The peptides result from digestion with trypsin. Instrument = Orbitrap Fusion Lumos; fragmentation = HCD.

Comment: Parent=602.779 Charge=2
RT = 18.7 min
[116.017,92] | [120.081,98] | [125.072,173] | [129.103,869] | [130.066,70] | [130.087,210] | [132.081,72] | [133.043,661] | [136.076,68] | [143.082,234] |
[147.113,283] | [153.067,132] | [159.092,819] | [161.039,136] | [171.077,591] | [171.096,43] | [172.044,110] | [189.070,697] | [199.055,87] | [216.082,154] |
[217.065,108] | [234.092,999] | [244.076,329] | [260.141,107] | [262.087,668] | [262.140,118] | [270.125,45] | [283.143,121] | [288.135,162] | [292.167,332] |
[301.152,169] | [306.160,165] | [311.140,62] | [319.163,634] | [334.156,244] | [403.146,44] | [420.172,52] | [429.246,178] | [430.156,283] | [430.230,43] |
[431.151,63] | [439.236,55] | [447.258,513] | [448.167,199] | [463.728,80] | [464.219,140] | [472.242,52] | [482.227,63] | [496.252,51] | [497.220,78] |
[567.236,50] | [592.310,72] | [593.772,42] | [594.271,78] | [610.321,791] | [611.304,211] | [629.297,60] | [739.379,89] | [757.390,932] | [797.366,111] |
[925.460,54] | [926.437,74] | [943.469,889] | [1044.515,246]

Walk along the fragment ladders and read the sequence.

Given a precursor m/z of 602.779 and a charge of 2+, the neutral mass equals 1203.543 Da.

Start at 19.018 (water plus a proton) and follow the y series from the C-terminus:
y1 147.113: +128.095 = K
y2 262.140: +115.027 = D
y3 319.163: +57.023 = G
y4 447.258: +128.095 = K
y5 610.321: +163.063 = Y
y6 757.390: +147.069 = F
y7 943.469: +186.079 = W
y8 1044.515: +101.046 = T
Taking the last y ion from MH+ leaves 160.04 = C(+57.02)

For the b series, read from the N-terminus and start from a proton (1.007):
b2 262.087: +261.080 = a gap that may be C(+57.02) + T, or M(+15.99) + N (this step gives no order)
b3 448.167: +186.080 = W

The spectrum matches C(+57.02)TWFYKGDK, whose calculated mass is 1203.538 Da.

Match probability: 99%
Labelled peaks:
| m/z | ion |
|---|---|
| 120.081 | immonium F |
| 129.103 | y1-H2O |
| 130.087 | y1-NH3 |
| 133.043 | a1 |
| 136.076 | immonium Y |
| 147.113 | y1 |
| 159.092 | immonium W |
| 234.092 | a2 |
| 244.076 | b2-H2O |
| 260.141 | internal-TW-CO |
| 262.087 | b2 |
| 262.140 | y2 |
| 270.125 | internal-TW-H2O |
| 283.143 | internal-FY-CO |
| 288.135 | internal-TW |
| 292.167 | internal-YK |
| 301.152 | y3-H2O |
| 306.160 | internal-WF-CO |
| 311.140 | internal-FY |
| 319.163 | y3 |
| 334.156 | internal-WF |
| 420.172 | a3 |
| 429.246 | y4-H2O |
| 430.156 | b3-H2O |
| 430.230 | y4-NH3 |
| 439.236 | internal-FYK |
| 447.258 | y4 |
| 448.167 | b3 |
| 463.728 | y7-NH3^2 |
| 464.219 | internal-YKGD |
| 472.242 | y7^2 |
| 497.220 | internal-WFY |
| 592.310 | y5-H2O |
| 593.772 | precursor-H2O^2 |
| 594.271 | precursor-NH3^2 |
| 610.321 | y5 |
| 739.379 | y6-H2O |
| 757.390 | y6 |
| 925.460 | y7-H2O |
| 926.437 | y7-NH3 |
| 943.469 | y7 |
| 1044.515 | y8 |